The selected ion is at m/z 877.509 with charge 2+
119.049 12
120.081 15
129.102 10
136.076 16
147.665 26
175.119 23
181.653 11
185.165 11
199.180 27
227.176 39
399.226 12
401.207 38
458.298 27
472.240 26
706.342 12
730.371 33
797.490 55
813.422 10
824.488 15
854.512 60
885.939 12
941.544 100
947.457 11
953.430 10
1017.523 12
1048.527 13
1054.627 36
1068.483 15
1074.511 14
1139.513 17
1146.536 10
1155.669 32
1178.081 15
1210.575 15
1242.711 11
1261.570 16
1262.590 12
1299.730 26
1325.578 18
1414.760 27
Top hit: ILIDGSTLSGPPLTTLR
Confidence in the match: very strong, 99%
Formula: C78H136N20O25
Calculated monoisotopic mass: 1752.9985 Da
Intensity explained: 50%
Cleavages seen: 10 of 16
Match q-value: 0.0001
Measured neutral mass: 1753.003 Da
Residues whose order the peaks leave open: P11-L16
Interpreted peaks: 175.119 = y1, 797.490 = y7, 854.512 = y8, 941.544 = y9, 1054.627 = y10, 1155.669 = y11, 1242.711 = y12, 1299.730 = y13, 1414.760 = y14, 227.176 = b2, 199.180 = a2, 399.226 = int. LIDG

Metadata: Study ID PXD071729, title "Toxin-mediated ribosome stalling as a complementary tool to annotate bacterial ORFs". The sample under study is from Mycobacterium tuberculosis H37Rv. The study uses induction of the ribosome-stalling toxin VapC4 in Mycobacterium tuberculosis to find newly synthesized proteins and help annotate open reading frames. A vapC4 expression plasmid was induced (or not) with anhydrotetracycline in a parental strain and a vapBC4 deletion strain, and nascent proteins were labelled and enriched. Cultures induced with anhydrotetracycline 36 h, labelled with azidohomoalanine 12 h; newly synthesized proteins captured on alkyne click-chemistry resin, on-column trypsin digestion; label-free LC-MS/MS on Orbitrap Eclipse. Peptides were produced with trypsin as the protease. Instrument | Orbitrap Eclipse.